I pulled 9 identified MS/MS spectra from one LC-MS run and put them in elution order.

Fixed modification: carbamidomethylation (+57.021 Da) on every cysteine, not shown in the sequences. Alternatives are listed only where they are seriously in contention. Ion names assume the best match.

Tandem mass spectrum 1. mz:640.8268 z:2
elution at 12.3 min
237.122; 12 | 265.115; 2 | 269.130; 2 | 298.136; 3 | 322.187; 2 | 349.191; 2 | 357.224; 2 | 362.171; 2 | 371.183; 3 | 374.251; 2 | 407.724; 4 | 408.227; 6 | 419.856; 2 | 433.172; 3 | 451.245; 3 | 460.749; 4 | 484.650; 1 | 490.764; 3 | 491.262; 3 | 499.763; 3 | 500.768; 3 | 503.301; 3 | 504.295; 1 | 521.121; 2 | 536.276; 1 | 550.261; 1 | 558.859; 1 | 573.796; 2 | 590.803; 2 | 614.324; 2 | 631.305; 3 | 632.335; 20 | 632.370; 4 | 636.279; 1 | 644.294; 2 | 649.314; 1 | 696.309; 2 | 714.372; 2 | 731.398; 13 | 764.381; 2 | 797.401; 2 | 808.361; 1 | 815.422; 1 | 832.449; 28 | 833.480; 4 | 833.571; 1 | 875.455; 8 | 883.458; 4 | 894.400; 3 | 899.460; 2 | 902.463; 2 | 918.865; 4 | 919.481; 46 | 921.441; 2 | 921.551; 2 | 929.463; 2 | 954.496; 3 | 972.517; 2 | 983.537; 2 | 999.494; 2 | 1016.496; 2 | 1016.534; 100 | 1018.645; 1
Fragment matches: y3 +AKR at 374.251, y4 +E at 503.301, y5 +E at 632.335, y6 +V at 731.398, y7 +T at 832.449, y8 +S at 919.481, y9 +P at 1016.534, b2 +TY at 265.115, b3 +P at 362.171, b5 +ST at 550.261, b6 +V at 649.314, y3-NH3 at 357.224, y5-H2O at 614.324, y6-NH3 at 714.372, y7-NH3 at 815.422, y7-H2O++ at 407.724, y8-NH3 at 902.463, y8-H2O++ at 451.245, y9-NH3 at 999.494, y9-H2O++ at 499.763, b6-H2O at 631.305, a2 at 237.122
Best hit: TYPSTVEEAKR - high, 99%
Formula: C55H89N15O20
Matched intensity: 72%
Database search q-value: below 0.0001

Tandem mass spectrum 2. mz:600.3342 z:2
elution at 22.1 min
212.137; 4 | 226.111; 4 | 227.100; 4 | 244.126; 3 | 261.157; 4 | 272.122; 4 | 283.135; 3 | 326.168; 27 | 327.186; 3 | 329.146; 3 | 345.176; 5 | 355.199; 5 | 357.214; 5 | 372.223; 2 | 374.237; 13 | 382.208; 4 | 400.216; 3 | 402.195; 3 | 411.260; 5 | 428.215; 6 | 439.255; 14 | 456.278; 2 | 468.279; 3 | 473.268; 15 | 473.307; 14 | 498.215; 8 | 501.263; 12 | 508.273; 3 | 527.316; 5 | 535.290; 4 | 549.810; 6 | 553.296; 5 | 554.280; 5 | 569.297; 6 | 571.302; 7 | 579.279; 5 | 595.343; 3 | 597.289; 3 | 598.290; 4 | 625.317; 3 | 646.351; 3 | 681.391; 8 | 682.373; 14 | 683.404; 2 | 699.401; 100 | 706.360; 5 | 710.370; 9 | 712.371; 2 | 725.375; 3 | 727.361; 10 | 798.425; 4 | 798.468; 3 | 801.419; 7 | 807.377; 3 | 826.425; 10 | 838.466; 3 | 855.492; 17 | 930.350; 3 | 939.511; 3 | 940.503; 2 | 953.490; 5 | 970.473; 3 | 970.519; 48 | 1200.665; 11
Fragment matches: y2 +NK at 261.157, y3 +L at 374.237, y4 +V at 473.307, y6 +PE at 699.401, y7 +V at 798.468, y8 +G at 855.492, y9 +D at 970.519, y10++ +K at 549.810, b3 +TKD at 345.176, b4 +G at 402.195, b5 +V at 501.263, b7 +PE at 727.361, b8 +V at 826.425, b9 +L at 939.511, y2-NH3 at 244.126, y3-NH3 at 357.214, y4-NH3 at 456.278, y6-H2O at 681.391, y6-NH3 at 682.373, y8-NH3 at 838.466, y9-NH3 at 953.490, b2-H2O at 212.137, a5 at 473.268, internal PE at 227.100, internal DGV at 272.122, internal VPE at 326.168, internal KDGV at 400.216, internal PEVL at 439.255, internal PEVLN at 553.296
Best hit: TKDGVPEVLNK - high, 99%
Formula: C52H90N14O18
Matched intensity: 71%
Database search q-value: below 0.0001

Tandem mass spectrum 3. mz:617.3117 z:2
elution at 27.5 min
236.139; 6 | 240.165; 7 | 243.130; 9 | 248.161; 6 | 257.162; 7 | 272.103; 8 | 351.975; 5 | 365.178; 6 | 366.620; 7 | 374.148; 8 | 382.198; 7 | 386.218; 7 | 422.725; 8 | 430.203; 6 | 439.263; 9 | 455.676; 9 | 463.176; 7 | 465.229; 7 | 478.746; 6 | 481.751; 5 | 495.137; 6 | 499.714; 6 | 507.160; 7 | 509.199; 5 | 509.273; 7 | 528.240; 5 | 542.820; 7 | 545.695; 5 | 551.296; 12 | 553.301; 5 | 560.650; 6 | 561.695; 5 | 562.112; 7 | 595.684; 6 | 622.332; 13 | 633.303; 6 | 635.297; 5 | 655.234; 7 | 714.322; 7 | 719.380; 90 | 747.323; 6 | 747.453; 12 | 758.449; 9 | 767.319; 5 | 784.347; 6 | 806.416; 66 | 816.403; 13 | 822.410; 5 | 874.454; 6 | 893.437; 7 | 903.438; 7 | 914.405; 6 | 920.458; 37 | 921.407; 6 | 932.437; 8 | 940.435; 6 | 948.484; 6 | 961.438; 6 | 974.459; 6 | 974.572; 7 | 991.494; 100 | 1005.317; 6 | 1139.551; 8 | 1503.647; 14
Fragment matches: y4 at 551.296, y5 +A at 622.332, y6 +P at 719.380, y7 +S at 806.416, y8 +N at 920.458, y9 +A at 991.494, b2 +EI at 243.130, y8-NH3 at 903.438, y9-NH3 at 974.459
Best hit: EIANSPANVYR - high, 99%
Formula: C53H84N16O18
Matched intensity: 47%
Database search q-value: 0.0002

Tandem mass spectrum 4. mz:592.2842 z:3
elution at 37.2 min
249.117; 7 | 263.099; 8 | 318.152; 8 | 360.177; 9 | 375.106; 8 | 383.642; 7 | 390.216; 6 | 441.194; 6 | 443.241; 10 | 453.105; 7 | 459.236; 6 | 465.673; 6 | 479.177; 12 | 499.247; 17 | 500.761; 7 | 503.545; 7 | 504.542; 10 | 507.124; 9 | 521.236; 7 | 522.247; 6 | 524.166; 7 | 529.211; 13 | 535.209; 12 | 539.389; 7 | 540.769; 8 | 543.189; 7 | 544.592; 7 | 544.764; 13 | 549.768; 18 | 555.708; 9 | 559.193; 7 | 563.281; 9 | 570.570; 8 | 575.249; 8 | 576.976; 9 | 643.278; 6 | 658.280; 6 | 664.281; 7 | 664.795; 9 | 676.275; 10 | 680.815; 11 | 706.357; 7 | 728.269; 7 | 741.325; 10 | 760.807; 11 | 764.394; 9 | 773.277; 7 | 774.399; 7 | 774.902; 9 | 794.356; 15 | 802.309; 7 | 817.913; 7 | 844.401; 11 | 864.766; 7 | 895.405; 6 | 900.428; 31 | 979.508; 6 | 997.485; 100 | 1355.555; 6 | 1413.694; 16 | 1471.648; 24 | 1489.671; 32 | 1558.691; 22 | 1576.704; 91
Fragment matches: y3 +WGK at 390.216, y6 +TQS at 706.357, y8 +GH at 900.428, y9 +P at 997.485, y9++ at 499.247, y10++ +T at 549.768, y12++ +FD at 680.815, y13 +E at 1489.671, y14 +S at 1576.704, y4-H2O at 459.236, y10-H2O++ at 540.769, y13-H2O at 1471.648, y14-H2O at 1558.691, internal SEFD at 479.177
Best hit: VVSEFDTPGHTQSWGK - high, 99%
Formula: C79H115N21O26
Matched intensity: 48%
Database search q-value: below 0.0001

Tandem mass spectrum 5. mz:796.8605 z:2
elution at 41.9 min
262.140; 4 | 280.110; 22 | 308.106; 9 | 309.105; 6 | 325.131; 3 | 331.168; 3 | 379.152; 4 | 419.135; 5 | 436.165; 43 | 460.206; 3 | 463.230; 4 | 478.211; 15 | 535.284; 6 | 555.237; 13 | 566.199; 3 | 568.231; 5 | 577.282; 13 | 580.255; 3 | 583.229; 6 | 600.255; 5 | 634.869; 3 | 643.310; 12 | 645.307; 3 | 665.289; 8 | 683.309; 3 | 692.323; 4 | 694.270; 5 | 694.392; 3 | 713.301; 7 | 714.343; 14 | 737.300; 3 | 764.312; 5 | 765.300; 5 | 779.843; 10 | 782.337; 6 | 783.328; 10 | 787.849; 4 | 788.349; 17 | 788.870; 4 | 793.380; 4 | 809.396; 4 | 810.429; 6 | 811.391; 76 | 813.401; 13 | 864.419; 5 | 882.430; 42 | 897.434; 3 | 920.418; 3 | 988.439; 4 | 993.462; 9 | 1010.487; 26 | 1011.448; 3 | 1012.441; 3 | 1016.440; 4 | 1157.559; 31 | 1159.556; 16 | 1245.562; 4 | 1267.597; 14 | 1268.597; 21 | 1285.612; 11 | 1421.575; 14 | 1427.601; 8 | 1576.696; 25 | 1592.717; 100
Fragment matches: y2 +DK at 262.140, y4 +ES at 478.211, y5 +V at 577.282, y6 +H at 714.343, y7 +P at 811.391, y8 +A at 882.430, y9 +Q at 1010.487, y10 +F at 1157.559, y11 +Q at 1285.612, y11++ at 643.310, b2 +CF at 308.106, b3 +Q at 436.165, b4 +F at 583.229, b6 +QA at 782.337, b8 +PH at 1016.440, y4-H2O at 460.206, y7-H2O at 793.380, y8-H2O at 864.419, y9-NH3 at 993.462, y11-H2O at 1267.597, y11-NH3 at 1268.597, b3-NH3 at 419.135, b4-NH3 at 566.199, b5-NH3 at 694.270, b6-H2O at 764.312, b6-NH3 at 765.300, a2 at 280.110, a4 at 555.237, a8 at 988.439, p-H2O++ at 787.849, p-NH3++ at 788.349, p at 1592.717, internal PHVE at 463.230, internal PHVESD at 665.289
Best hit: CFQFQAPHVESDK - high, 99%
Formula: C70H101N19O22S
Matched intensity: 75%
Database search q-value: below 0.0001

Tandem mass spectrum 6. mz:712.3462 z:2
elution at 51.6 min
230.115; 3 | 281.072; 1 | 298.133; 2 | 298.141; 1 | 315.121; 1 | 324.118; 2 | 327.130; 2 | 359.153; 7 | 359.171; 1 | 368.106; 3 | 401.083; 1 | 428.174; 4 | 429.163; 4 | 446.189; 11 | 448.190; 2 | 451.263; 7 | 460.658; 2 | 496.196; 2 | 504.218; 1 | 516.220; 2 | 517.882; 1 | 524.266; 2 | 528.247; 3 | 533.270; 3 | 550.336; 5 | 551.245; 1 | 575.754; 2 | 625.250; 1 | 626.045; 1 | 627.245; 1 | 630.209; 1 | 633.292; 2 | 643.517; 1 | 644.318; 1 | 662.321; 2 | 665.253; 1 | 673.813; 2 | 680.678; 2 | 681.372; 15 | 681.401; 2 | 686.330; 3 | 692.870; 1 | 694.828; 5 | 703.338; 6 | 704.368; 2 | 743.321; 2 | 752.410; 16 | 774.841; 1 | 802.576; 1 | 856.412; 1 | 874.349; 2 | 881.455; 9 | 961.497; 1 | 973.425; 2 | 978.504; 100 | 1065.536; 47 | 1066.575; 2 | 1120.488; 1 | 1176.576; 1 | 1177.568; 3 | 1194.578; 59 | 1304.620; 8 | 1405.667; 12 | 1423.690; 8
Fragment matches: y3 +YLR at 451.263, y4 +V at 550.336, y5 +M at 681.372, y6 +A at 752.410, y7 +E at 881.455, y8 +P at 978.504, y9 +S at 1065.536, y9++ at 533.270, y10 +E at 1194.578, b2 +TQ at 230.115, b3 +E at 359.153, b4 +S at 446.189, b7 +PEA at 743.321, b8 +M at 874.349, b9 +V at 973.425, y8-NH3 at 961.497, y9-H2O++ at 524.266, y10-H2O at 1176.576, y10-NH3 at 1177.568, y11-H2O at 1304.620, b4-H2O at 428.174, b4-NH3 at 429.163, p-H2O++ at 703.338, p at 1423.690, internal PEA at 298.141, internal PEAMV at 528.247
Best hit: TQESPEAMVYLR - high, 99%
Formula: C61H98N16O21S
Matched intensity: 82%
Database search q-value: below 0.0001

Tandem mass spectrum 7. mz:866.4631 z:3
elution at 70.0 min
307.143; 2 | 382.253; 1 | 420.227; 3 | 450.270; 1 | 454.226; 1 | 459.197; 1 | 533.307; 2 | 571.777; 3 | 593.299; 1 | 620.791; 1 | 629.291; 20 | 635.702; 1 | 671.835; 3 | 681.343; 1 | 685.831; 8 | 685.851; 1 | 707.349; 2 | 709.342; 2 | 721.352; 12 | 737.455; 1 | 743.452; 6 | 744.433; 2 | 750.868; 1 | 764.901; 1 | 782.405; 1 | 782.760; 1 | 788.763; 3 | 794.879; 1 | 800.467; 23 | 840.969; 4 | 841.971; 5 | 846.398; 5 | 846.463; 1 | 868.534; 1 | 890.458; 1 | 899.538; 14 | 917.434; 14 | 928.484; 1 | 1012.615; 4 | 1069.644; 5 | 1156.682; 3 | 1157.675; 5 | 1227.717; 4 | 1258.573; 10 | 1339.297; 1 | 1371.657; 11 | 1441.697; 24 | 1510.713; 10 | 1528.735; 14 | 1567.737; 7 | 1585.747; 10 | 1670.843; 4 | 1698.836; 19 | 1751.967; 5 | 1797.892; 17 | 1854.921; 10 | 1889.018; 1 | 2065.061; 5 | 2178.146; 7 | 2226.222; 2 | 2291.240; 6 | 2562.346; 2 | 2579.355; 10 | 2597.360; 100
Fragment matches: y2 +CK at 307.143, y3 +I at 420.227, y4 +I at 533.307, y6 +PL at 743.452, y7 +G at 800.467, y8 +V at 899.538, y8++ at 450.270, y9 +L at 1012.615, y10 +G at 1069.644, y11 +S at 1156.682, y12 +A at 1227.717, y16++ at 840.969, y17 +A at 1751.967, y18 +H at 1889.018, y21 +SHL at 2226.222, b4 at 459.197, b6 +HL at 709.342, b7 +H at 846.398, b8 +A at 917.434, b10++ +PQ at 571.777, b11++ +D at 629.291, b12++ +I at 685.831, b13 +A at 1441.697, b13++ at 721.352, b14 +S at 1528.735, b15 +G at 1585.747, b16 +L at 1698.836, b17 +V at 1797.892, b18 +G at 1854.921, b20 +PL at 2065.061, b21 +I at 2178.146, b22 +I at 2291.240, b14-H2O at 1510.713, b15-H2O at 1567.737, b17-H2O++ at 890.458, a6 at 681.343, a16 at 1670.843, p at 2597.360, internal PQDI at 454.226
Best hit: AYHSHLHAPQDIASGLVGPLIICK - high, 99%
Formula: C117H185N33O32S
Matched intensity: 84%
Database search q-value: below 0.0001

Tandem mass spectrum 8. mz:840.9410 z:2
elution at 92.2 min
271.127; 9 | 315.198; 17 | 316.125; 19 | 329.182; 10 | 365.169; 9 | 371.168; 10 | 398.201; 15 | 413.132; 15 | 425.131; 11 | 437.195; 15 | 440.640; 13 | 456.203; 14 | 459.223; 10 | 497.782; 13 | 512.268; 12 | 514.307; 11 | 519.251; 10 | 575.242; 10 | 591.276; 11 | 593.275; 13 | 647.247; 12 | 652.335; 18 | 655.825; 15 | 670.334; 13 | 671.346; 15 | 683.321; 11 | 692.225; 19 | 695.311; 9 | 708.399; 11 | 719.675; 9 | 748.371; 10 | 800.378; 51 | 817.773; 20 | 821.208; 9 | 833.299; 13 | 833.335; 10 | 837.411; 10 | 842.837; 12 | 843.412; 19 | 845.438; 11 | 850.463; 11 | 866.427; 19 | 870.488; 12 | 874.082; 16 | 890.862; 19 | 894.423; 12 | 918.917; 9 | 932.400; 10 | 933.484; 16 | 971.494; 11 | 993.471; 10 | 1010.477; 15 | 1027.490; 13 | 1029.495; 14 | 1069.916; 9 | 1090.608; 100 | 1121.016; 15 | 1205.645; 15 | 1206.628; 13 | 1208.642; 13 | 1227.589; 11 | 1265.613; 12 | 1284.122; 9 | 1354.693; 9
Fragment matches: y5 at 670.334, y9 at 1090.608, y10 +D at 1205.645, b3 +TNL at 329.182, b5 +FD at 591.276, b4-NH3 at 459.223
Best hit: TNLFDPPIIGQYFR - fairly high, 90%
Formula: C80H117N19O21
Matched intensity: 17%
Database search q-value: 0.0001

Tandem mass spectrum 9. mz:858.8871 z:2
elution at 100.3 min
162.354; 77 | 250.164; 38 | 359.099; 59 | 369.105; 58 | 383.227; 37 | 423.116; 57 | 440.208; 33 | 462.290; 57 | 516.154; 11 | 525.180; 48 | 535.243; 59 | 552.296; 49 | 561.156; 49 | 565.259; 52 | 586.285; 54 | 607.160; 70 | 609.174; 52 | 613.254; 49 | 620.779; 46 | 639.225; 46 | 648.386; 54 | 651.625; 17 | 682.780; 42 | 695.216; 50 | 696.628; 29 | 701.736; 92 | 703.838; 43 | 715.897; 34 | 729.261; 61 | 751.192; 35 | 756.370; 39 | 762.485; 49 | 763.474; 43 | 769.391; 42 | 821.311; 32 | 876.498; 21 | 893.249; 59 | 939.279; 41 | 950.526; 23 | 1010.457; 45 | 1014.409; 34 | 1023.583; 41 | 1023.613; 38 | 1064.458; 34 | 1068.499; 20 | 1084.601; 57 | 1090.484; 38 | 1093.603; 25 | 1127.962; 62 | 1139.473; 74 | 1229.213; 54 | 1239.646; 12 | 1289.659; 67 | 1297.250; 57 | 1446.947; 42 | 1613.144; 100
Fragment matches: y4 at 462.290, y6 +SV at 648.386, y8 +DL at 876.498, y9 +F at 1023.583, y11 +ES at 1239.646, b5 at 607.160
Best hit: DSDCESFDLSVTLTK - fairly high, 90%
Formula: C71H113N17O30S
Matched intensity: 10%
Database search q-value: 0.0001

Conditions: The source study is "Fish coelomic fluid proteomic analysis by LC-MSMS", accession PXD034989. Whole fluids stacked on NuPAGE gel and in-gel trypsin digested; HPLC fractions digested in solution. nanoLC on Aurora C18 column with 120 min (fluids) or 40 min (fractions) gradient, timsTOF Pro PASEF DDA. Enzyme: trypsin. The instrument was timsTOF Pro.